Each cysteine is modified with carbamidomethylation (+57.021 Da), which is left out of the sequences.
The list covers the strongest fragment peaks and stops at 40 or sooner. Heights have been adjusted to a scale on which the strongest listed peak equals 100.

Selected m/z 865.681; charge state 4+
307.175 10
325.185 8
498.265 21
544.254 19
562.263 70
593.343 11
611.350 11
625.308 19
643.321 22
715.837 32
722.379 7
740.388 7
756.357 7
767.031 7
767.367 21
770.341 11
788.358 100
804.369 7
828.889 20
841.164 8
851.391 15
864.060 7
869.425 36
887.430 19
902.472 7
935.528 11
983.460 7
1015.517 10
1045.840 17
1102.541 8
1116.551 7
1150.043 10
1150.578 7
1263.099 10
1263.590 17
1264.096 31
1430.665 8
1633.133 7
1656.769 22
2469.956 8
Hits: {"VPQPGNTKIPEPGCTKVPEPGCTKVPEPGCTK": "90%"}
Modifications: only the fixed ones
Formula: C148H243N41O48S3
Calculated monoisotopic mass: 3458.6996 Da
Protein match: Small proline-rich protein 3 (SPRR3, Q9UBC9)
Position in protein: 45-76
Protein's organism: Homo sapiens
Measured neutral mass: 3458.695 Da
Order not shown by the fragments: V1-Q3, P4-I9, P10-E11, P12-V17, P18-E19, P20-C22, P26-E27, P28-K32
Peak identities: 788.36 is y7, 562.26 is y5, 869.43 is y8-H2O, 715.84 is y13^2, 1264.10 is y23^2 iso2, 1656.77 is y15, 643.32 is internal PGCTKV, 498.27 is internal PGNTK, 828.89 is y15^2, 544.25 is y5-H2O, 887.43 is y8, 1263.59 is y23^2 iso1, 1045.84 is y29^3, 935.53 is b9, 611.35 is internal PGNTKI, 770.34 is y7-H2O, 307.18 is b3-H2O, 1263.10 is y23^2, 1015.52 is y9, 1150.04 is y21^2, 1430.67 is y13, 325.19 is b3, 767.03 is y21^3, 1116.55 is y10, 902.47 is b17^2

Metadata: This sample is of Homo sapiens origin. Sample conditions: material: urine; method: MStern blot, Q Exactive, 75 min gradient, DDA. The proteins were cleaved with trypsin. Fragment ions were generated by HCD.